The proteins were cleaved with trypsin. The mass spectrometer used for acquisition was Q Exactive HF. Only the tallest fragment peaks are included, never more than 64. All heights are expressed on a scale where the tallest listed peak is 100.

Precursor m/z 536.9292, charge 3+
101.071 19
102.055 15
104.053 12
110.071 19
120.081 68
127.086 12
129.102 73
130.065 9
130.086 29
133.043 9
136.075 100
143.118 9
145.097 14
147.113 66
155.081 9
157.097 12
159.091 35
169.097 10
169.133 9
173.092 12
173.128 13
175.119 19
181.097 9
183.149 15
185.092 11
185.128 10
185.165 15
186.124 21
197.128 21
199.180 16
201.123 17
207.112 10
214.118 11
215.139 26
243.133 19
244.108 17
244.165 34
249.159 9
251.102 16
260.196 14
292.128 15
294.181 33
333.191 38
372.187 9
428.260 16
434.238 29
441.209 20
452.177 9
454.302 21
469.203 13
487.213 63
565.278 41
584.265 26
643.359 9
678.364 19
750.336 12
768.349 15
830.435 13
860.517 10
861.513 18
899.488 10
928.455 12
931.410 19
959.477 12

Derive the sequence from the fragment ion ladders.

The 3+ precursor at m/z 536.9292 corresponds to a neutral mass of 1607.766 Da.

y ions in order from the C-terminus, measured from water plus a proton (19.018):
y1 147.113: +128.095 = K
y2 333.191: +186.078 = W
y3 434.238: +101.047 = T
y4 565.278: +131.040 = M
y5 678.364: +113.086 = L/I
y7 928.455: +250.091 = perhaps S + Y (order unknown)
The whole peptide (MH+) lies 680.32 above the last y ion, matching a gap of unknown composition

b-ion ladder, read starting at the N-terminus, from a single proton (1.007):
b(n) 372.187: +371.180 = a gap of unknown composition
b(n) 487.213: +115.026 = D
b(n) 584.265: +97.052 = P
b(n) 768.349: +184.084 = perhaps P + S (order unknown)
b(n) 931.410: +163.061 = Y

Across the two ladders, b 584.265 to the complement of y 928.455: 97.06 = P
Across the two ladders, b 768.349 to the complement of y 928.455: 87.02 = S

Result: [371.180]DPPSYLMTWK, incomplete where a mass is shown. L = Leu or Ile.

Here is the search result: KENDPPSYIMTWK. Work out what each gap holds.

KEN weighs 371.180, for the gap of 371.180.
The peptide's calculated mass is 1607.765 Da.

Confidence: 99%
Matched peaks: 147.11 y1; 333.19 y2; 434.24 y3; 565.28 y4; 678.36 y5; 928.46 y7; 372.19 b3; 487.21 b4; 244.11 b4^2+; 584.27 b5; 768.35 b7; 931.41 b8; 129.10 y1-H2O; 130.09 y1-NH3; 469.20 b4-H2O; 750.34 b7-H2O; 157.10 int. PS-CO; 185.09 int. PS; 251.10 int. SY; 102.06 immonium E; 104.05 immonium M; 136.08 immonium Y; 159.09 immonium W